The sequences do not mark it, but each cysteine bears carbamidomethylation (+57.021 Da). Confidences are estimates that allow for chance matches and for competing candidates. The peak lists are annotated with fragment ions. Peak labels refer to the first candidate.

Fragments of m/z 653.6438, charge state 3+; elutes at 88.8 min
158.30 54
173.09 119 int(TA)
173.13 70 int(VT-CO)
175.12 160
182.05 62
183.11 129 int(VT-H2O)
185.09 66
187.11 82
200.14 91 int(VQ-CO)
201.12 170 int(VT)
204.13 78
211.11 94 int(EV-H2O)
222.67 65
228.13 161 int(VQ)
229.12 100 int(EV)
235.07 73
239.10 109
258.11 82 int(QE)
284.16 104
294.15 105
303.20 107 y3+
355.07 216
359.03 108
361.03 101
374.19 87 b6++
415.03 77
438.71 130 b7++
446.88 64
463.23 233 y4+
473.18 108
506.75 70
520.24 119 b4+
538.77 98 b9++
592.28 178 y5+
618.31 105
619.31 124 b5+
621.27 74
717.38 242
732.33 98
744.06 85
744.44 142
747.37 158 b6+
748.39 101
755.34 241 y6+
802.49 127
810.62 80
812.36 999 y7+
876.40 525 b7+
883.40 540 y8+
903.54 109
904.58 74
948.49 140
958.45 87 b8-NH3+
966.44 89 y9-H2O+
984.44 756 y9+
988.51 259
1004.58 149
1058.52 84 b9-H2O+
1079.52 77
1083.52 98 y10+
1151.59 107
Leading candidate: FKEDVQEVTAGYECGVK (prob. 99%)
PTMs: only the fixed ones | Theoretical neutral mass: 1957.9091 Da | Error: +0.2 ppm | Bond coverage: 11 of 16 | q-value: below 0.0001 | Organism: Aquifex aeolicus | Stretches of unproven order: F1-D4, G15-K17

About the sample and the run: In terms of species, the sample is from Aquifex aeolicus. Conditions of this sample: strain: VF5; material: cells; medium: SME mineral medium with thiosulfate under H2/CO2; time: late exponential phase; extract: total protein extract (5% SDS), S-Trap digestion. Protein digestion was performed with trypsin. Instrument used: Q Exactive. Fragmentation used: HCD.